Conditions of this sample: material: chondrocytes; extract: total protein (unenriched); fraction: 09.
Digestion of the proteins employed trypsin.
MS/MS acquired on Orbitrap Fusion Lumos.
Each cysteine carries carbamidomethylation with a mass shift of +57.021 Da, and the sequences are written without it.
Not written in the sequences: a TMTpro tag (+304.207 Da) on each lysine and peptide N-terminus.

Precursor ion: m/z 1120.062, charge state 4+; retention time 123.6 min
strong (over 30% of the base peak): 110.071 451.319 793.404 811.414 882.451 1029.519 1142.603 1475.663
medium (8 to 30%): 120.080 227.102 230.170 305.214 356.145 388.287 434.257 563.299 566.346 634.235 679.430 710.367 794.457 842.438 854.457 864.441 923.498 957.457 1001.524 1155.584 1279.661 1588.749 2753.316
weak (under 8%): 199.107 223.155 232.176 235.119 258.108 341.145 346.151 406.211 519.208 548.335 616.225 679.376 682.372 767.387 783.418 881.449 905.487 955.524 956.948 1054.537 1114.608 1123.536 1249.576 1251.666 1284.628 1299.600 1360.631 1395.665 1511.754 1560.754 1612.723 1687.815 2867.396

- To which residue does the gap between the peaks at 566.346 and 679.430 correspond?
  The residue mass of leucine or isoleucine (L/I) is 113.084, which matches the gap of 113.084.

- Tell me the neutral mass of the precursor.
  (m/z − 1.00728) × 4 = 4476.219 Da.

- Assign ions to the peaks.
  451.319	y1
566.346	y2
679.430	y3
794.457	y4
923.498	y5
1054.537	y6
1155.584	y7
1284.628	y8
1511.754	y10
434.257	b1
563.299	b2
710.367	b3
811.414	b4
882.451	b5
1029.519	b6
1142.603	b7
1279.661	b8
956.948	b13(2+)
2867.396	b18
548.335	y2-H2O
905.487	y5-H2O
1395.665	y9-NH3
793.404	b4-H2O
864.441	b5-H2O
682.372	a3
783.418	a4
854.457	a5
1001.524	a6
1114.608	a7
1251.666	a8
199.107	internal PE-CO
227.102	internal PE
235.119	internal HP
258.108	internal QE
356.145	internal PEE
519.208	internal PEEY
634.235	internal PEEYD
679.376	internal MKD
842.438	internal DYMK
110.071	imm(H)
120.080	imm(F)
305.214	cleaved tag
957.457	b13(2+) 13C

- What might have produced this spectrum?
  EEFTAFLHPEEYDYMKDIVVQETMEDIDK
Assignment confidence: confident
Alternatives: -

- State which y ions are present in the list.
  y1, y2, y3, y4, y5, y6, y7, y8 and y10.

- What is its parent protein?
  Calumenin (Calu, O35887), residues 174 to 202.

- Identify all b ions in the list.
  b1, b2, b3, b4, b5, b6, b7, b8, b13 and b18.

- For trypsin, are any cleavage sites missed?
  Missed after K16; count 1.